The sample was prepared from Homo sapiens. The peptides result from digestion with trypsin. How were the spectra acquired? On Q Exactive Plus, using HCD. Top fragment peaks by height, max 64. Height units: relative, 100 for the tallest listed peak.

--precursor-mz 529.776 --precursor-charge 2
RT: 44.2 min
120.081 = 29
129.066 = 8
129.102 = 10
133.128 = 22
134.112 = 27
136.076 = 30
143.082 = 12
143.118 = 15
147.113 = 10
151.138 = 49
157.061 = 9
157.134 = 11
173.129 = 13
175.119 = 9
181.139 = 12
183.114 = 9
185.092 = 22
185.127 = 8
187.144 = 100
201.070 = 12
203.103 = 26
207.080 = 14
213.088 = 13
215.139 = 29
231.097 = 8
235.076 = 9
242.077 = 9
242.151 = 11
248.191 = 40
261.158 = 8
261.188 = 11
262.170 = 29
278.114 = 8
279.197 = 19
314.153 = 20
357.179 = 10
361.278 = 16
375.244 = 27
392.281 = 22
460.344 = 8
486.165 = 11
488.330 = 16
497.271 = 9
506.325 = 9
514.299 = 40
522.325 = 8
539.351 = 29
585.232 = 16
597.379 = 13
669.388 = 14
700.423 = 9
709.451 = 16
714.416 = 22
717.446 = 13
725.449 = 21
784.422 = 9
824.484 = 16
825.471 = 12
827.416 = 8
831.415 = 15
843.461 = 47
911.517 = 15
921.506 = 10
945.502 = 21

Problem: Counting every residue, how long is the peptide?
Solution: Peptide length = 9 residues.

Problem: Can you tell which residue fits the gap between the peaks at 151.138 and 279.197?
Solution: The spacing of 128.059 matches glutamine (Q), whose residue mass is 128.059.

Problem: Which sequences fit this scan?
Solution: M(ox)SDGLFLQK(+4)
Reliability: high

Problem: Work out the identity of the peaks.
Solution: y1 +K(+4) = 151.138, y2 +Q = 279.197, y3 +L = 392.281, y4 +F = 539.351, y6 +GL = 709.451, y7 +D = 824.484, y8 +S = 911.517, b2 +M(ox)S = 235.076, y1-H2O = 133.128, y1-NH3 = 134.112, y2-H2O = 261.188, y2-NH3 = 262.170, y4-NH3 = 522.325, a2 = 207.080, imm F = 120.081

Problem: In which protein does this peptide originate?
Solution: Isocitrate dehydrogenase [NAD] subunit alpha, mitochondrial (IDH3A, P50213), residues 206 to 214.